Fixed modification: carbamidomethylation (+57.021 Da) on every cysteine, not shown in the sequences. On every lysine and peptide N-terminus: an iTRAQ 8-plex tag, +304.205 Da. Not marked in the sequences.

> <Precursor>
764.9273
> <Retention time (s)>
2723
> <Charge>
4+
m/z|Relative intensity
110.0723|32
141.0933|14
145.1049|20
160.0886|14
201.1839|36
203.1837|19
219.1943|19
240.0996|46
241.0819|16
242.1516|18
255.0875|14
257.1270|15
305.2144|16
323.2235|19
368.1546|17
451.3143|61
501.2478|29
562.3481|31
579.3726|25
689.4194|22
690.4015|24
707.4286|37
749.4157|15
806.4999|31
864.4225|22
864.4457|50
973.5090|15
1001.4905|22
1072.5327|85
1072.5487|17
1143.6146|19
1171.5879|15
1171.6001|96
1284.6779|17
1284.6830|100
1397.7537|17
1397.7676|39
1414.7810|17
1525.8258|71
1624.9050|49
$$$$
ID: AEMLDHAVLLQVIQEQQVQQK (very high)
Modified residues: only the fixed ones
Elemental formula: C120[13C]14H226N36[15N]2O40S
Theoretical neutral mass: 3055.6950 Da
Error: -4.9 ppm
Intensity explained: 67%
Bond coverage: 13 of 20
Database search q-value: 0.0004
Protein's organism: Mus musculus
Residues whose order the peaks leave open: A1-L4, I13-Q17
Peak assignments: 110.0723 -> H immonium; 451.3143 -> y1; 501.2478 -> b6 2+; 562.3481 -> y2-NH3; 579.3726 -> y2; 689.4194 -> y3-H2O; 690.4015 -> y3-NH3; 707.4286 -> y3; 749.4157 -> b4; 806.4999 -> y4; 864.4457 -> b5; 1001.4905 -> b6; 1072.5327 -> b7; 1171.6001 -> b8; 1284.6830 -> b9; 1397.7676 -> b10; 1414.7810 -> y9-H2O; 1525.8258 -> b11; 1624.9050 -> b12

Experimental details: Sample species: Mus musculus. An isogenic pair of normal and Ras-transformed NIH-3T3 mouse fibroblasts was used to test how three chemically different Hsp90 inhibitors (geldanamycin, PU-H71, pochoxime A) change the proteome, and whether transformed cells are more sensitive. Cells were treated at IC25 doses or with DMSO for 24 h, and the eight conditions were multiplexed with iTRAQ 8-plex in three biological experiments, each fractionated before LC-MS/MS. Recorded for this sample: material: cultured fibroblast cells; time: 24 h treatment; medium: DMEM with 10% fetal bovine serum; mixed in run: normal NIH-3T3 and Ras-transformed NIH-3T3 cells treated with vehicle (DMSO), geldanamycin, PU-H71 or pochoxime A. Digestion of the proteins employed trypsin. The experiment used TripleTOF 5600 as its mass spectrometer.